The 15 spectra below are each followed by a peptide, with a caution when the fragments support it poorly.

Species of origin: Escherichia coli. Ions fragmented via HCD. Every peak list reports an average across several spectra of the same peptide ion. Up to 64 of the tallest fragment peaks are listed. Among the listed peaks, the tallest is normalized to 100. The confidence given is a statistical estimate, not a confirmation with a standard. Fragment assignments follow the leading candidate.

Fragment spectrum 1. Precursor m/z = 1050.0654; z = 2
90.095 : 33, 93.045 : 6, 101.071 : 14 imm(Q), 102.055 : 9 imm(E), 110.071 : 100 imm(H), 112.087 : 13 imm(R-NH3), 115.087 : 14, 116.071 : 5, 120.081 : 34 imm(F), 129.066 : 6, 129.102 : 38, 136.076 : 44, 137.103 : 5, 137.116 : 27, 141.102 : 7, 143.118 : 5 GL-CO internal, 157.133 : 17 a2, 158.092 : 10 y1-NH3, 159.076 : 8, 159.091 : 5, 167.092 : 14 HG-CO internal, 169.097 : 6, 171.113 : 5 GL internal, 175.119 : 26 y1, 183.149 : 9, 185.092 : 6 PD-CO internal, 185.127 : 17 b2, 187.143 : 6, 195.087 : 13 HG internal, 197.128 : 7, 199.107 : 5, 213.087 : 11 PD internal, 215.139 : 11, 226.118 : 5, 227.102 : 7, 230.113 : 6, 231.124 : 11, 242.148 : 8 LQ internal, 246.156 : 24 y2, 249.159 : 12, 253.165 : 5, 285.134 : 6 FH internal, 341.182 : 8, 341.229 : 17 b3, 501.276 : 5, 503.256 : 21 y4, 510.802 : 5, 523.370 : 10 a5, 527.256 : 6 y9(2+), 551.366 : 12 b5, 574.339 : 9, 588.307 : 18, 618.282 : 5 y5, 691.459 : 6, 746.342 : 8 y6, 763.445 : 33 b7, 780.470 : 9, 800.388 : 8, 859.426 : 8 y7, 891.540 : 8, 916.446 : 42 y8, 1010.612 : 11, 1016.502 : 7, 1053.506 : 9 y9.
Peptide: ALRPLPDK(+8)FHGLQDQEAR
Assignment confidence: 99%
Share of listed intensity explained: 57%; Cleavages seen: 12 of 17; Protein's organism: Escherichia coli

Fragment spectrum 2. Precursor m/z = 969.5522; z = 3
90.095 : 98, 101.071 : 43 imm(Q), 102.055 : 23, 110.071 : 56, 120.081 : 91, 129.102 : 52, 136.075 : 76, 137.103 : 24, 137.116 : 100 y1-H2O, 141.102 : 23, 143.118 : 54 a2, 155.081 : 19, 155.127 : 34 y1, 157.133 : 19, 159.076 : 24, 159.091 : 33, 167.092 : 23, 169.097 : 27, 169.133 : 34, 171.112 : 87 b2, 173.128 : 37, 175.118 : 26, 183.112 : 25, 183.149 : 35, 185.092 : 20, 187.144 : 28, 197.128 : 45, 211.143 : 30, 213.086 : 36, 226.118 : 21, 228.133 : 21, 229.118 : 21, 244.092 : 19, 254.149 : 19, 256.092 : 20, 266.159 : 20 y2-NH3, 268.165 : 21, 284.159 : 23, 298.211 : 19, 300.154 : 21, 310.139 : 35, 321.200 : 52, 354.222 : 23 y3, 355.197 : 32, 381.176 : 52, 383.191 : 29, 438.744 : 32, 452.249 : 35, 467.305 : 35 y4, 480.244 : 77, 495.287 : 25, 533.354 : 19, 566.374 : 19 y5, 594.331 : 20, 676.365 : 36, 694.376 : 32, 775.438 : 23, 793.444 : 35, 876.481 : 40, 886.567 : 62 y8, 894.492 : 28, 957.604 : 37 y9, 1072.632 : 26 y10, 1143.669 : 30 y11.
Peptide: VALPPDAVLTVTLSDASLADAPSK(+8)VLAQK(+8)
Assignment confidence: 90%
Share of listed intensity explained: 25%; Cleavages seen: 9 of 28; Protein's organism: Escherichia coli

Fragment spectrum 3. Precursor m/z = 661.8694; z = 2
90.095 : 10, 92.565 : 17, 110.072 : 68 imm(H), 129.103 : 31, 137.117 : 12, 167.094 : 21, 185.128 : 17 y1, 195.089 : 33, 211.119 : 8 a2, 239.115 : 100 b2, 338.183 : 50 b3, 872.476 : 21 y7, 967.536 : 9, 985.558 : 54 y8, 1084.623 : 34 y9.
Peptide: THVINVSHHLR(+10)
Assignment confidence: 90%
Share of listed intensity explained: 73%; Cleavages seen: 4 of 10; Protein's organism: Escherichia coli

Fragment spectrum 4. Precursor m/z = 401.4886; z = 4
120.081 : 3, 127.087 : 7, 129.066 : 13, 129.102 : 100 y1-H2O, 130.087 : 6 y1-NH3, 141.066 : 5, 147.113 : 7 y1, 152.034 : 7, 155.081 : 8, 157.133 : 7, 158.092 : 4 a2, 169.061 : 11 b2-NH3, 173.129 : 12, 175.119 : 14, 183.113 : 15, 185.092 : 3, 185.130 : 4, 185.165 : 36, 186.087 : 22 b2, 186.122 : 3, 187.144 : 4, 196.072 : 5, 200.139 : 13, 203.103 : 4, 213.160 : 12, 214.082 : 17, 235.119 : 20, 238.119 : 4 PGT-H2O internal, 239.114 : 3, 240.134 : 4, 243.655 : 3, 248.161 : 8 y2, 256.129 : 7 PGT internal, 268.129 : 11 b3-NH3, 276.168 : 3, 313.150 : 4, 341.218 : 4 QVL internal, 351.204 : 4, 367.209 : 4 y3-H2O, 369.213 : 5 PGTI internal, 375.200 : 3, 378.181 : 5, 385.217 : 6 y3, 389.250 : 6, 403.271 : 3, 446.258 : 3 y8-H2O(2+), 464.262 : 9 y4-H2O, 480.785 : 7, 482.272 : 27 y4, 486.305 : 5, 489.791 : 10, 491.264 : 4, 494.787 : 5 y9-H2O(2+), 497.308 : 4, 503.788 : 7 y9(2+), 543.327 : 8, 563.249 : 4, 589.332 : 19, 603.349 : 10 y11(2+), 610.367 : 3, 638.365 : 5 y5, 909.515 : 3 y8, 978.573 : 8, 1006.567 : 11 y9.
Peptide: GQVLAKPGTIK(fo)PHTK
Assignment confidence: 70%
Other possibilities: GQVLAKPGT(fo)IKPHTK (15%); (fo)-GQVLAKPGTIKPHTK (5%)
Too few site-determining ions to place the modification firmly.

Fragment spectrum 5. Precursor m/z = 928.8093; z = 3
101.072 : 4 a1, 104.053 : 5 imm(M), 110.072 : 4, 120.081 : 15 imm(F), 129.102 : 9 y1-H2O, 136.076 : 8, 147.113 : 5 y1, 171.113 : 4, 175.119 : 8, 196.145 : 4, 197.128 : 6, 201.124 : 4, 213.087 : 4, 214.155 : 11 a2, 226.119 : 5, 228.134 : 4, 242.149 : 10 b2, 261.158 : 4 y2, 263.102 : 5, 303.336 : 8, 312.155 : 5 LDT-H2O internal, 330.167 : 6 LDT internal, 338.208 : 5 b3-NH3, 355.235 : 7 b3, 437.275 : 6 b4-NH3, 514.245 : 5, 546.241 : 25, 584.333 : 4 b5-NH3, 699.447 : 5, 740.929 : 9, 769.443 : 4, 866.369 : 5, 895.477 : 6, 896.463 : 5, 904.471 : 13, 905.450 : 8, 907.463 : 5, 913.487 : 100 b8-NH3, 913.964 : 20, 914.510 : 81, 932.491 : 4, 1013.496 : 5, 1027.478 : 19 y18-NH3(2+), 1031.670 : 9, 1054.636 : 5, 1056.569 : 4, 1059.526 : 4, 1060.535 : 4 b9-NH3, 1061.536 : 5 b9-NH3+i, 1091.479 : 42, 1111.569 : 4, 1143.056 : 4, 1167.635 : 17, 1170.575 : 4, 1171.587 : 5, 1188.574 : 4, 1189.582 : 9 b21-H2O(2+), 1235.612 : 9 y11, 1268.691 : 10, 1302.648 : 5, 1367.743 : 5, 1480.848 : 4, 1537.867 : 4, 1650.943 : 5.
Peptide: QILVFLDTM(ox)VMNKPEFM(ox)GGVIQNK
Assignment confidence: 40%
Other possibilities: QILVFLDTMVM(ox)NKPEFM(ox)GGVIQNK (15%); another sequence or form (45%)
Too few site-determining ions to place the modification firmly.

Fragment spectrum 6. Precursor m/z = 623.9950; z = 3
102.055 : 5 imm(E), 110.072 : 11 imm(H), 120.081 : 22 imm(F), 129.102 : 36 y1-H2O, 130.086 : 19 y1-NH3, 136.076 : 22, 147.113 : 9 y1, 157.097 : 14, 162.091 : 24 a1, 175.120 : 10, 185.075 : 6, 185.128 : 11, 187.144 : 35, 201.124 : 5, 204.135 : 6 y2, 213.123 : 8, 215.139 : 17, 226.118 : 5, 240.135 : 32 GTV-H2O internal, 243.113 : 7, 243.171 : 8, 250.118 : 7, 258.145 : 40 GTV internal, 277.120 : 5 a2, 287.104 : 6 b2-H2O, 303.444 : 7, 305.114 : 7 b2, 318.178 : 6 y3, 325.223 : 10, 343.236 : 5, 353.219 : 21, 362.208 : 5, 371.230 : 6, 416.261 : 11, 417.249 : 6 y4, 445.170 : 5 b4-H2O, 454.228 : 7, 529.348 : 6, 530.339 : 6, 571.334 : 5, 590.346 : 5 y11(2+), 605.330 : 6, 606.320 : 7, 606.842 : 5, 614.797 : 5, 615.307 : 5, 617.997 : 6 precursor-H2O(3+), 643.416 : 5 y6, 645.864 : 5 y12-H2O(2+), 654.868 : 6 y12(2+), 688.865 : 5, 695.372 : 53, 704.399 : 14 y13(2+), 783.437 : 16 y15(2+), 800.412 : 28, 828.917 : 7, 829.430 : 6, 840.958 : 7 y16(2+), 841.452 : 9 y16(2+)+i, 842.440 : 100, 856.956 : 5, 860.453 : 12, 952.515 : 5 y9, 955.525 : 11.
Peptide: (ac)-FDGTVEVKDGHLIVNGK
Assignment confidence: 99%
Share of listed intensity explained: 39%; Cleavages seen: 11 of 16; Protein's organism: Escherichia coli

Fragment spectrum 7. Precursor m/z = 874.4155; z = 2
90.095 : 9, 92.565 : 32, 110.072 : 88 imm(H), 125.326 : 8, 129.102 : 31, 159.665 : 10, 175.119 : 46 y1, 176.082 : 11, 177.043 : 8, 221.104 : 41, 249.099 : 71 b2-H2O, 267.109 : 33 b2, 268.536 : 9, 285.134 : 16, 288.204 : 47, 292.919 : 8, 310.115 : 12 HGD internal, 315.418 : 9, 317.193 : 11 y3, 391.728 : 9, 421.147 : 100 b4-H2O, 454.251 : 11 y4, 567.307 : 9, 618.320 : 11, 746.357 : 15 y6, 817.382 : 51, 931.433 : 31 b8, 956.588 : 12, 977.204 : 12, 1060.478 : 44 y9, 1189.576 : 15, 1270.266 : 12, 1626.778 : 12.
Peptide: EHGDLK(+8)ENAEYHAAR
Assignment confidence: 99%
Share of listed intensity explained: 55%; Cleavages seen: 7 of 14; Protein's organism: Escherichia coli

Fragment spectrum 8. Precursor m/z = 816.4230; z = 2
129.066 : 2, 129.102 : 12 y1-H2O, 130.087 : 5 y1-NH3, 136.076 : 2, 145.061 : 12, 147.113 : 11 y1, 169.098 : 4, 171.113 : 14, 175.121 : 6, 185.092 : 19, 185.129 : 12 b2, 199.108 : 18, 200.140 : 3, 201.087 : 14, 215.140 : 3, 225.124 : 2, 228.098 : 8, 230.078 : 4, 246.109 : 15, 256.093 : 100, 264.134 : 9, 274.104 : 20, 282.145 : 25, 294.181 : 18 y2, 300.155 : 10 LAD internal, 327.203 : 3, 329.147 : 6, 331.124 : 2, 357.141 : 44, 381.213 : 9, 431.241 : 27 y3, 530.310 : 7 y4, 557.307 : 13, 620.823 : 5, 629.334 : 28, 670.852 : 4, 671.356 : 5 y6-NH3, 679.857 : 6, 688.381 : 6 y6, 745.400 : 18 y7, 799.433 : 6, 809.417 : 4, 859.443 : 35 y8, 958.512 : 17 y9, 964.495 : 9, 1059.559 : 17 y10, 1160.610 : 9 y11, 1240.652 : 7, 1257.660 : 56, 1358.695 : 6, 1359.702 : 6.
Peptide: ALADTTTVNGGTVHFK
Assignment confidence: 99%
Share of listed intensity explained: 30%; Cleavages seen: 11 of 15

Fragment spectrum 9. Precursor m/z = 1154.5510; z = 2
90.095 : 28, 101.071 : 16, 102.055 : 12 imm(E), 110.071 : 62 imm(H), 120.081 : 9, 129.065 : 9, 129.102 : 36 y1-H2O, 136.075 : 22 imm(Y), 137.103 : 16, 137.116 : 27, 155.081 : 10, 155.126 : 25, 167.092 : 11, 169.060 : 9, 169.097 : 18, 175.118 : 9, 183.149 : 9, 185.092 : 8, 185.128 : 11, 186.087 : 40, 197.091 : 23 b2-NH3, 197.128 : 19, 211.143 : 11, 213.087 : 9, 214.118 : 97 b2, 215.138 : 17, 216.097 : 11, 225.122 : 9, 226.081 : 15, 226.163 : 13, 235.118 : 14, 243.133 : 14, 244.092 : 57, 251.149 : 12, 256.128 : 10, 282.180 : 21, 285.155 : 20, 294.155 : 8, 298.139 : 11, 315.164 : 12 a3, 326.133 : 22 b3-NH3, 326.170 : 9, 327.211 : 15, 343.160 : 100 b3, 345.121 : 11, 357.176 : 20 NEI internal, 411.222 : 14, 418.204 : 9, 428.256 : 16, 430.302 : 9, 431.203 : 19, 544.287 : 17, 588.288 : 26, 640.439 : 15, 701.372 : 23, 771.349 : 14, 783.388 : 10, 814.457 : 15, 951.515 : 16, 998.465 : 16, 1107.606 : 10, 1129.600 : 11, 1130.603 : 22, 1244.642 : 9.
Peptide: VNEIETYM(cam)DGVH(cam)LIC(cam)TTAK
Assignment confidence: 30%
Other possibilities: VNEIE(cam)TYM(cam)DGVHLIC(cam)TTAK (20%); VNEIETYM(cam)D(cam)GVHLIC(cam)TTAK (5%); another sequence or form (45%)
Too few site-determining ions to place the modification firmly.

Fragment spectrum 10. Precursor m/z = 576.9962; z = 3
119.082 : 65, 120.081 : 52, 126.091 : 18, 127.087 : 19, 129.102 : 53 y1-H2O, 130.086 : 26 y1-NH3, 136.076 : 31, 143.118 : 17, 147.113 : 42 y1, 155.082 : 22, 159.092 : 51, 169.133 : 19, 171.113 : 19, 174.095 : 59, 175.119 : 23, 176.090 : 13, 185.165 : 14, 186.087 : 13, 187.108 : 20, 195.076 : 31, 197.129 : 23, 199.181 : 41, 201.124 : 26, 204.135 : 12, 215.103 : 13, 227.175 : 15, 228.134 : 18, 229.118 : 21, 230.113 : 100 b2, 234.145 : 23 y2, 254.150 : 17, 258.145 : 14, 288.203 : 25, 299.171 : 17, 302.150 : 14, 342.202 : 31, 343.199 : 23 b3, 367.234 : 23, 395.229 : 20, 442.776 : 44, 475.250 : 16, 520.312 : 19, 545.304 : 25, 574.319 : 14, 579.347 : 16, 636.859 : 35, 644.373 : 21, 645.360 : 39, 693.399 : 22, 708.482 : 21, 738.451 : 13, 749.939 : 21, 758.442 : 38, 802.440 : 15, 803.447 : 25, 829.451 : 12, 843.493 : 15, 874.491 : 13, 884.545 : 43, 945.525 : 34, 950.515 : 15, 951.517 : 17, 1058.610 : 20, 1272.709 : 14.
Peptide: TQLIDVIAEK(pam)AELSK
Assignment confidence: 90%
Share of listed intensity explained: 16%; Cleavages seen: 4 of 14; Protein's organism: Escherichia coli

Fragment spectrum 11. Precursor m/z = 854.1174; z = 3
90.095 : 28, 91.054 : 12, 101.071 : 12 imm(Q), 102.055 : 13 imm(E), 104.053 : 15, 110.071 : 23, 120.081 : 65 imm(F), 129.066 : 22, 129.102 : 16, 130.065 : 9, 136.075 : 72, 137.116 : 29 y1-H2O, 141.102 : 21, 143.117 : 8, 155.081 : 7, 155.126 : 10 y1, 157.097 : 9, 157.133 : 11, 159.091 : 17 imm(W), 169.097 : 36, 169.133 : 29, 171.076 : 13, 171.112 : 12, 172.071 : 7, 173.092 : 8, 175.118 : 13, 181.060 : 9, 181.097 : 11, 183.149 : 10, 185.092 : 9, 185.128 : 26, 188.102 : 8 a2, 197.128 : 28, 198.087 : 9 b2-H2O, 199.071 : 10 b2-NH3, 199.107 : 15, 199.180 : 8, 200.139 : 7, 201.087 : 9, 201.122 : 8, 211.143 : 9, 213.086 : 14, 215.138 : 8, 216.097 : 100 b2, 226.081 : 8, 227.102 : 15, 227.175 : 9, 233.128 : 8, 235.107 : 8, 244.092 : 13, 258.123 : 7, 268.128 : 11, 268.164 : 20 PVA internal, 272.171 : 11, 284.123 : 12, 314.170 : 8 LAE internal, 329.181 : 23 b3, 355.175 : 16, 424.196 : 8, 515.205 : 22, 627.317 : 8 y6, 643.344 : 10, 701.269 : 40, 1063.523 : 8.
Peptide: TNILAEFPVAWVDK(+8)NVQANGTEK(+8)
Assignment confidence: 60%
Other possibilities: another sequence or form (40%)

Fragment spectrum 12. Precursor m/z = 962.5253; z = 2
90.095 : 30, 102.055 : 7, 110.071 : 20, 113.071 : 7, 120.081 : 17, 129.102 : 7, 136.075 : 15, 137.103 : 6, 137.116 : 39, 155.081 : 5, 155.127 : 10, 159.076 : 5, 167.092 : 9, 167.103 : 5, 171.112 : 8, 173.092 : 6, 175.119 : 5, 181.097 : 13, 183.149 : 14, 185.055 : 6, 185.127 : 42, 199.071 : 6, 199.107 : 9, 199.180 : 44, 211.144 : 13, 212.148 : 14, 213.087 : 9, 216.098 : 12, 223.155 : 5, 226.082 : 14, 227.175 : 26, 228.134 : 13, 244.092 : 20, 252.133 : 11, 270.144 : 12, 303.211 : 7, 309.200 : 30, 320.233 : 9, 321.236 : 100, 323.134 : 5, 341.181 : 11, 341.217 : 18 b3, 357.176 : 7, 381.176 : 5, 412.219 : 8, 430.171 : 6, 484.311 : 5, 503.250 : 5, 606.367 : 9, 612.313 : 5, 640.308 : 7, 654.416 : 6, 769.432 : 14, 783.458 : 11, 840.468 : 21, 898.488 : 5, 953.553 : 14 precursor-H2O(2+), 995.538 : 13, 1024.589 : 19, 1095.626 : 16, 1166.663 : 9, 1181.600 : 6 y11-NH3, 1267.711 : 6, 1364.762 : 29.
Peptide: LVQQT(carb)LLPGAC(cam)VAQIAR(carb)
Assignment confidence: 60%
Other possibilities: EILIHVLESTVTEERR (5%); another sequence or form (35%)

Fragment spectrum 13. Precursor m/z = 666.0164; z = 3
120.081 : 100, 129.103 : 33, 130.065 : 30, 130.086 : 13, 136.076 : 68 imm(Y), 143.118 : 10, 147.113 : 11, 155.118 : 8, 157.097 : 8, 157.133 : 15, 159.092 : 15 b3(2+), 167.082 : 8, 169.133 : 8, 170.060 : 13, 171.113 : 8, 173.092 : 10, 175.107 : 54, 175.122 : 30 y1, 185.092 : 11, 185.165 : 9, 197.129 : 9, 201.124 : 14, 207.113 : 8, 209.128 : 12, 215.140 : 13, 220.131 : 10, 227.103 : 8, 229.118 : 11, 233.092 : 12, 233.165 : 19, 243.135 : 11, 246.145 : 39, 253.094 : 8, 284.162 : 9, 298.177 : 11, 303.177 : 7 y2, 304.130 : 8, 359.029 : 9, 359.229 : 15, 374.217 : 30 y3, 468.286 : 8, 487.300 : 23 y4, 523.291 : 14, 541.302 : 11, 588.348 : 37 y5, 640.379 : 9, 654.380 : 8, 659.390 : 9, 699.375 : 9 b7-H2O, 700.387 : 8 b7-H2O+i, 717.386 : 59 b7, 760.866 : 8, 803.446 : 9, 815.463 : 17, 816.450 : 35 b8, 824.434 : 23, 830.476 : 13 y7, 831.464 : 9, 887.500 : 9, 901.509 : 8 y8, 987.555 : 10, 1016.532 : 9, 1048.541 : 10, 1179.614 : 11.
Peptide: KSTAESIVY(no)SALETLAQR
Assignment confidence: 99%
Share of listed intensity explained: 31%; Cleavages seen: 10 of 17; Protein's organism: Escherichia coli

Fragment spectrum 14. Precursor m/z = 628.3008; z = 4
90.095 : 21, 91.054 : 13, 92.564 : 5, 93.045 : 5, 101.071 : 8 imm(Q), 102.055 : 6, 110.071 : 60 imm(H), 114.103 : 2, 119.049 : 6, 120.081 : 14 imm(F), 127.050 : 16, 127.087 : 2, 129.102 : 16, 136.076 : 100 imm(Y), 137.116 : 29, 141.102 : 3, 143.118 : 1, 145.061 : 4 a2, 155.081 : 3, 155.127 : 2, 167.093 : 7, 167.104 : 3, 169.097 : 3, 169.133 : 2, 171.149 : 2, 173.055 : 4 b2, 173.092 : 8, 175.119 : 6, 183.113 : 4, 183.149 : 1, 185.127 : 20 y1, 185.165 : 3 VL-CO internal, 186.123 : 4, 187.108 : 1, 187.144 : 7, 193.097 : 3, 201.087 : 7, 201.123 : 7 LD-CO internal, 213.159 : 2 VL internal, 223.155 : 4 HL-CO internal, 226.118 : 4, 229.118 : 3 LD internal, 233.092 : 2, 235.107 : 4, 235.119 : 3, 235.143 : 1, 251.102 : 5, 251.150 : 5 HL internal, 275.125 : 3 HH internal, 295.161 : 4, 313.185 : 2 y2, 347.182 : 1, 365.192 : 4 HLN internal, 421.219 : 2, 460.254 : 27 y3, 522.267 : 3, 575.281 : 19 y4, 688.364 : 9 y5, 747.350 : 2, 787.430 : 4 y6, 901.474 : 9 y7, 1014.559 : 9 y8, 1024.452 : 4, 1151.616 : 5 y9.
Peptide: GDYGGYK(+8)DDSGVHHLNVLDFQR(+10)
Assignment confidence: 90%
Share of listed intensity explained: 59%; Cleavages seen: 10 of 21; Protein's organism: Escherichia coli

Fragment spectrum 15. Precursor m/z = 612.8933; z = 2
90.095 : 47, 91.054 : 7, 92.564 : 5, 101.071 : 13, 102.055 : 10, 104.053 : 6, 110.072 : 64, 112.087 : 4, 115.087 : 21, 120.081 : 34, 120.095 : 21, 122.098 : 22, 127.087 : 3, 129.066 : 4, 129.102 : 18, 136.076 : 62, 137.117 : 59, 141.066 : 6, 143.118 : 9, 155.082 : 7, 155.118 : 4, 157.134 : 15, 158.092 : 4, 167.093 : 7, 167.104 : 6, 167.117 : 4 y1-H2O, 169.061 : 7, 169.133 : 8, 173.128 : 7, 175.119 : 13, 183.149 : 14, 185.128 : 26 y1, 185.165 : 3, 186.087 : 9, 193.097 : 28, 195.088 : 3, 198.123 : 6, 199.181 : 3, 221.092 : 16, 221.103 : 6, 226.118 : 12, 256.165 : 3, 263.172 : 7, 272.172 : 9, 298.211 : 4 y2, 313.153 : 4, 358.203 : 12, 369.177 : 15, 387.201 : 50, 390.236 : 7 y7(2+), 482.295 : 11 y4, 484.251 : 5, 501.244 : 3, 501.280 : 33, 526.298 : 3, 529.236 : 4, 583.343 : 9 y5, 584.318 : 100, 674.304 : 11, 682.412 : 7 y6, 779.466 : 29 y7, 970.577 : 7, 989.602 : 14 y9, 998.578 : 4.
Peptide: K(+8)VPLPVTPSLR(+10)
Assignment confidence: 90%
Share of listed intensity explained: 11%; Cleavages seen: 7 of 10; Protein's organism: Escherichia coli